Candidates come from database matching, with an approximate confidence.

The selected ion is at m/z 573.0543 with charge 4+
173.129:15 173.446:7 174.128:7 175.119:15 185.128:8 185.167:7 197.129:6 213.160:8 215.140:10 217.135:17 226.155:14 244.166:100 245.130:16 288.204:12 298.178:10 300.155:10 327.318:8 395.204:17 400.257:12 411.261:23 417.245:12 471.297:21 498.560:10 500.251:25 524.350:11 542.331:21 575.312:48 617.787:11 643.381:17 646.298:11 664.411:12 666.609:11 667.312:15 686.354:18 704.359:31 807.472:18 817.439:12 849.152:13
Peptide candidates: {"IPTVISAEGQFSLELEGTELR": "90%"}
PTMs: none
Elemental formula: C101H165N25O35
Precursor mass error: -0.8 ppm
Matched intensity: 33%
Precursor neutral mass: 2288.188 Da
Annotation: y5 575.312; y6 704.359; b4 411.261; y6-H2O 686.354; y1 175.119; b7-H2O 664.411; y3 417.245; y7 817.439; y2 288.204; b5 524.350; int. PTV 298.178; int. LEG 300.155

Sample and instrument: Proteolytic enzyme: trypsin. Fragmentation type: HCD.